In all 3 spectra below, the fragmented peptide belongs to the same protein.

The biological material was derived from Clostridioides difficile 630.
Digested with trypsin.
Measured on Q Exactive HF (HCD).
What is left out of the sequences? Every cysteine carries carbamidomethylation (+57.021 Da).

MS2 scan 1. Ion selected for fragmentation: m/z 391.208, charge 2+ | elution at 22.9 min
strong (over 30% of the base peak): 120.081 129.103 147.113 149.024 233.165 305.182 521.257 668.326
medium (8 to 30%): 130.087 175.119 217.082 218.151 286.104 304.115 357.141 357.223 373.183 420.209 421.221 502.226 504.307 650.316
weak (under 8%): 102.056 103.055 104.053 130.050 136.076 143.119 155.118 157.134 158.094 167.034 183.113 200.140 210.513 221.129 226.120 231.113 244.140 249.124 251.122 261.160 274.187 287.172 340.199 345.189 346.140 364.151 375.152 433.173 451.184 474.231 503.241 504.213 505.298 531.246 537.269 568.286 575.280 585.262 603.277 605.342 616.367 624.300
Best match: IFTDSAK
Estimated confidence: 0.99
Fragment assignments:
120.08	Imm-F
129.10	y1-H2O
130.09	y1-NH3
147.11	y1
200.14	y2-H2O
217.08	int. TD
218.15	y2
221.13	int. FT-CO
231.11	int. FT-H2O
233.17	a2
249.12	int. FT
261.16	b2
286.10	int. TDS-H2O
287.17	y3-H2O
304.12	int. TDS
305.18	y3
346.14	int. FTD-H2O
364.15	int. FTD
375.15	int. TDSA
420.21	y4
451.18	int. FTDS
521.26	y5
650.32	y6-H2O
668.33	y6

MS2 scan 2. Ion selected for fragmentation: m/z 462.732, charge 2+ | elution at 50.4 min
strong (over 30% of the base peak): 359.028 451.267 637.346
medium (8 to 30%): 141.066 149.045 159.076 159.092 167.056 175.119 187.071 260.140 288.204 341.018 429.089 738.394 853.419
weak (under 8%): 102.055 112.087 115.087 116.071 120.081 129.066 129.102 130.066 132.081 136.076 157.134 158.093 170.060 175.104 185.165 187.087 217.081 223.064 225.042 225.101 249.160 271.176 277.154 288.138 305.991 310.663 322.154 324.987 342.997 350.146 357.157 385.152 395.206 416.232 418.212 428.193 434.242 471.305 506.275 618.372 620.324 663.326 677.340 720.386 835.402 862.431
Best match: ADTWYLR
Estimated confidence: 0.99
Fragment assignments:
112.09	Imm-R-NH3
136.08	Imm-Y
158.09	y1-NH3
159.08	a2
159.09	Imm-W
175.12	y1
187.07	b2
217.08	int. DT
249.16	int. YL-CO
271.18	y2-NH3
277.15	int. YL
288.20	y2
310.66	y4-NH3++
418.21	y6-H2O++
434.24	y3-NH3
451.27	y3
620.32	y4-NH3
637.35	y4
720.39	y5-H2O
738.39	y5
853.42	y6

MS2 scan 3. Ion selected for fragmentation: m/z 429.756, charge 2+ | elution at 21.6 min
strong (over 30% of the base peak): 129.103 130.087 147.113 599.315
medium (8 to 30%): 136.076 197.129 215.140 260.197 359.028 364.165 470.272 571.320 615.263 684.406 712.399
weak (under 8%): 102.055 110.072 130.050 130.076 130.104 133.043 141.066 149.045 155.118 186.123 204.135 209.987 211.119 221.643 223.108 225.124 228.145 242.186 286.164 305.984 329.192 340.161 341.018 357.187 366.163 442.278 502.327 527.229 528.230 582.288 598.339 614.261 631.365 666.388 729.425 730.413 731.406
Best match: ARELELK
Estimated confidence: 0.98
Fragment assignments:
102.06	Imm-E
129.10	y1-H2O
130.09	y1-NH3
147.11	y1
211.12	b2-NH3
228.15	b2
242.19	y2-H2O
260.20	y2
329.19	a3
340.16	b3-NH3
357.19	b3
442.28	a4
470.27	b4
502.33	y4
571.32	a5
582.29	b5-NH3
599.32	b5
631.37	y5
684.41	a6
712.40	b6

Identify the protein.
5-aminoimidazole-4-carboxamide ribonucleotide transformylase (CD630_08410, Q18A34).

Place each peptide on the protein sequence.
ARELELK (2-8), IFTDSAK (208-214), ADTWYLR (261-267).

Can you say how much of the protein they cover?
21 out of 391 residues (5%).